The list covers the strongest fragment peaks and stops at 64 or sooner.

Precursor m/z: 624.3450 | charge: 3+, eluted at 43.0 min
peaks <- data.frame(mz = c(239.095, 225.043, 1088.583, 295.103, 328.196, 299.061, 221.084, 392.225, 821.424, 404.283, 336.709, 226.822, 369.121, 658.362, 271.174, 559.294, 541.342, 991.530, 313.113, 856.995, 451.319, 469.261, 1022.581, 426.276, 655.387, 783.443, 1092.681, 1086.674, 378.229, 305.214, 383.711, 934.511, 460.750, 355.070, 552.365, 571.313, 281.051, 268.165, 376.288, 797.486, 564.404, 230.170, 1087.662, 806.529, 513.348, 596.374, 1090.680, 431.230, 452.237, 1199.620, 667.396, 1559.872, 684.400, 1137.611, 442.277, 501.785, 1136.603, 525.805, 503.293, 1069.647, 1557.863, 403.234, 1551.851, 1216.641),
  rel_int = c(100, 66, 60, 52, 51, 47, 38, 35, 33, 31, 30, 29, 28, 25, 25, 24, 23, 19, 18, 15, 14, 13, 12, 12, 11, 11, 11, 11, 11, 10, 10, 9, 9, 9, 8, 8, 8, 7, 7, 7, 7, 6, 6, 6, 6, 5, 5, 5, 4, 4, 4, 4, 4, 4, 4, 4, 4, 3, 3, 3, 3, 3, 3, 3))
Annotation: 268.165 [int. PGL], 271.174 [b2 2+], 305.214 [whole tag], 328.196 [b3 2+], 376.288 [a1], 383.711 [b4-NH3 2+], 392.225 [b4 2+], 404.283 [b1], 431.230 [int. PGLY], 460.750 [b6-NH3 2+], 469.261 [b6 2+], 513.348 [a2], 525.805 [b7 2+], 541.342 [b2], 559.294 [y5], 655.387 [b3], 658.362 [y6], 783.443 [b4], 821.424 [y7], 934.511 [y8], 991.530 [y9], 1088.583 [y10], 1199.620 [y11-NH3], 1216.641 [y11]
Proposed peptide: [+304.2071]-VHNQPGLYVGQQAR, high, 99%
Calculated monoisotopic mass: 1870.0134 Da; Precursor error: -0.1 ppm; Share of listed intensity explained: 41%; Cleavages seen: 9 of 13; Order not shown by the fragments: G10-R14

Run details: Digestion was done with trypsin. Mass spectrometer used: Orbitrap Fusion Lumos.